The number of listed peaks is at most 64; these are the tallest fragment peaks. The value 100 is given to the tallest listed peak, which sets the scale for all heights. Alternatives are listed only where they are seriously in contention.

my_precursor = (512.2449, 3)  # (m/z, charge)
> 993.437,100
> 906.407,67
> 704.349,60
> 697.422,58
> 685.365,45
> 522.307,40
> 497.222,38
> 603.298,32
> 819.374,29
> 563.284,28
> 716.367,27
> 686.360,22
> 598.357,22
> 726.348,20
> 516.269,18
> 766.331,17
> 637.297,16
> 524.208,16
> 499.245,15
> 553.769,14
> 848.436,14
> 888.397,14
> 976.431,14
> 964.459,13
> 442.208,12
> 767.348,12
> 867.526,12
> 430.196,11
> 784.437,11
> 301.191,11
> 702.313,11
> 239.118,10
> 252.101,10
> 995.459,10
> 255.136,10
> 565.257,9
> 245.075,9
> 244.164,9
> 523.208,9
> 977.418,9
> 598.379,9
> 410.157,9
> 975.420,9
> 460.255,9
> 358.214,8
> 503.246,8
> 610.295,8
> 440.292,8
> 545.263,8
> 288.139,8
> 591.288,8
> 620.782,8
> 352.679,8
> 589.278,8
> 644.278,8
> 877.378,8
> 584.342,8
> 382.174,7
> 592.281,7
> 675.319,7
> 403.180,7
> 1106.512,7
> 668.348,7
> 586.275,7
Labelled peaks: 516.269 is y4, 603.298 is y5, 704.349 is y6, 352.679 is y6^2, 819.374 is y7, 906.407 is y8, 993.437 is y9, 497.222 is y9^2, 1106.512 is y10, 553.769 is y10^2, 589.278 is y11^2, 499.245 is y4-NH3, 586.275 is y5-NH3, 888.397 is y8-H2O, 975.420 is y9-H2O, 702.313 is y13-H2O^2, 245.075 is int. ED, 403.180 is int. LSSD
Rank 1: LEDALSSDTSGHFR
Match confidence: 0.99
Monoisotopic mass: 1533.7059 Da | Mass error: +4.5 ppm | Bond coverage: 8 of 13 | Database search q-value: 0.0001 | Protein: Annexin A6 (ANXA6, P08133) | Protein positions: 485-498 | Organism: Homo sapiens | Precursor neutral mass: 1533.713 Da | Stretches of unproven order: L1-D3, G11-R14

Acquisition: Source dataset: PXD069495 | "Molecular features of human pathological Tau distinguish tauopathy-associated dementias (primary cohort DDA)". The sample originates from Homo sapiens. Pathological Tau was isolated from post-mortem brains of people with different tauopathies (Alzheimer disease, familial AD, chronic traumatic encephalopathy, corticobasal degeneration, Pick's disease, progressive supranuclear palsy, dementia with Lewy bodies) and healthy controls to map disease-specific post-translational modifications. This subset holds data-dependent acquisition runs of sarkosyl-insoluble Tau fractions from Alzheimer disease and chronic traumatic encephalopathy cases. Sample conditions: material: cerebral cortex; clinical group: Alzheimer disease; extract: sarkosyl-insoluble fraction. Enzymatic digestion was performed using trypsin. MS/MS acquired on timsTOF Pro.